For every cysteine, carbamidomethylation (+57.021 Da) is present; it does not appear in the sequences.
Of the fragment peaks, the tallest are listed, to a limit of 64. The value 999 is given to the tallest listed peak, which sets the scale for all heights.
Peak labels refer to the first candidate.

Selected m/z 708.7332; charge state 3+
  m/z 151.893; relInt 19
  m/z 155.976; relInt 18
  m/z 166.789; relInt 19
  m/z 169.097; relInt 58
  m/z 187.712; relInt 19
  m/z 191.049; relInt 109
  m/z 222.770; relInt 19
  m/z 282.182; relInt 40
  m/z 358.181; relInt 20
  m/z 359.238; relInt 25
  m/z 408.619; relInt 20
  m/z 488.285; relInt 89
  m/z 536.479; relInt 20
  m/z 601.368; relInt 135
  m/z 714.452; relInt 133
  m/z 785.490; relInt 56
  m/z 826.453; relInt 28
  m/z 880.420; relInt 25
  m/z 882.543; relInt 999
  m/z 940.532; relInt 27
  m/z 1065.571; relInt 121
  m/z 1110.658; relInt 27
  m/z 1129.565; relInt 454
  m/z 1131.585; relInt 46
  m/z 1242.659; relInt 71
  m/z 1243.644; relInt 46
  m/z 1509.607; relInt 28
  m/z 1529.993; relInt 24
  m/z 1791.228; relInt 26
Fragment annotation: 359.238 y3+ +LAR; 488.285 y4+ +E; 601.368 y5+ +I; 714.452 y6+ +L; 785.490 y7+ +A; 882.543 y8+ +P; 1110.658 y10+ +DL; 191.049 b1+ +(+43.01)-M(+15.99); 1129.565 b10+; 1242.659 b11+ +L; 1065.571 b10-CH4SO+; 169.097 internal PA; 282.182 internal LPA
Rank 1: (+43.01)-M(+15.99)IVRPVTSADLPALIELAR
Estimated confidence: 85%
Could also be: something unlisted (confidence 15%)
Calculated monoisotopic mass: 2123.1773 Da; Share of listed intensity explained: 85%; Bond coverage: 9 of 18; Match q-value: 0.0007; Protein: Arginine N-succinyltransferase subunit beta (aruG, P80358); Residues: 1-19; Protein's organism: Pseudomonas aeruginosa; Residues the ladder does not order: I2-A9, L17-R19

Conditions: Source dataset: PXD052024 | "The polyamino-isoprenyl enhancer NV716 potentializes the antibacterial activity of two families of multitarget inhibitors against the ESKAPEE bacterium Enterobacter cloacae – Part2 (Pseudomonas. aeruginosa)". The sample was taken from Pseudomonas aeruginosa BWHPSA046. Digestion of the proteins employed trypsin. Instrument = Q Exactive Plus. Fragment peaks have been charge-reduced to 1+ wherever their charge could be determined.